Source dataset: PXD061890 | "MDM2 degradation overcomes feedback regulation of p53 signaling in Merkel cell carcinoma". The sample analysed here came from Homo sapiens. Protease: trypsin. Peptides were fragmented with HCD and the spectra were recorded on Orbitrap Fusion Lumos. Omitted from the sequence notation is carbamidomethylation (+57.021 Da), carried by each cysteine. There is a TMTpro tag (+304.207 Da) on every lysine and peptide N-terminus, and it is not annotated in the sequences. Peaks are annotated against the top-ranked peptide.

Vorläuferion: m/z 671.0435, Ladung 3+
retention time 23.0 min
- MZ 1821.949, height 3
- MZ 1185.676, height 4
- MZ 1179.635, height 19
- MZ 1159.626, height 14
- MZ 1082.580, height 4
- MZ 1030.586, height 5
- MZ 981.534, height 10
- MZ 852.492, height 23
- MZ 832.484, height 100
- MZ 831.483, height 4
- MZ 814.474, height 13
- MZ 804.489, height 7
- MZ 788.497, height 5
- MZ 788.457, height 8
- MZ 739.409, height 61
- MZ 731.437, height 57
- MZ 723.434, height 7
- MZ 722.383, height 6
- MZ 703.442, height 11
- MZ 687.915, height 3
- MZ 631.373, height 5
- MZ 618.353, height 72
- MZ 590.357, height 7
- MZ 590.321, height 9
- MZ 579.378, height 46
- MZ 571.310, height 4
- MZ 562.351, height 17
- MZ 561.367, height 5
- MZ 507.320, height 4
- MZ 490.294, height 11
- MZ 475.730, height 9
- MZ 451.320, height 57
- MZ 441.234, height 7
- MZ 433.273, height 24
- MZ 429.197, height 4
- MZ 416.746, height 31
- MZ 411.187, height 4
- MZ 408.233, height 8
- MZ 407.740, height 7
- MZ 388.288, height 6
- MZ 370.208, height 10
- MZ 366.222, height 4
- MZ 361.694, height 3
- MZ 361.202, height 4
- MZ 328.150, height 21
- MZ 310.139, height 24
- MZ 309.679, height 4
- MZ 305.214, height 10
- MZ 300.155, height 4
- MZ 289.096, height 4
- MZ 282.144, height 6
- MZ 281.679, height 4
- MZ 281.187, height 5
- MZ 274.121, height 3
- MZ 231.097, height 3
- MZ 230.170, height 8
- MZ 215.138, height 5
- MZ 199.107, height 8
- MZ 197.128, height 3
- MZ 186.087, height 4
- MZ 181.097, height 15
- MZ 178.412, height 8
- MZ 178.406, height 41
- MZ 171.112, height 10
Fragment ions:
171.112 TP-CO internal
181.097 TP-H2O internal
186.087 GQ internal
197.128 IT-H2O internal
199.107 TP internal
215.138 IT internal
231.097 TE internal
274.121 LC internal
281.679 y2-NH3++
282.144 TPT-H2O internal
289.096 CQ internal
300.155 TPT internal
305.214 tag ion
310.139 PTE-H2O internal
328.150 PTE internal
361.694 y3-NH3++
370.208 y3++
429.197 TPTE internal
433.273 b1+
441.234 PTEL internal
451.320 y1+
490.294 b2+
561.367 y2-H2O+
562.351 y2-NH3+
579.378 y2+
590.321 y7++
590.357 a3+
618.353 b3+
703.442 a4+
722.383 y3-NH3+
731.437 b4+
739.409 y3+
804.489 a5+
814.474 b5-H2O+
832.484 b5+
852.492 y4+
981.534 y5+
1030.586 b7+
1082.580 y6+
1159.626 b8+
1179.635 y7+
Top hit: QGQITPTELCQK
Match confidence: 0.99
Other possibilities: none in contention
Mods: only the fixed ones
Molecular formula: C74[13C]14H149N19[15N]4O27S
Calculated monoisotopic mass: 2010.1065 Da
Mass error: +1.1 ppm
Share of listed intensity explained: 80%
Cleavages seen: 11 of 11
Protein: Glutamyl-tRNA(Gln) amidotransferase subunit A, mitochondrial (QRSL1, Q9H0R6)
Observed mass: 2010.109 Da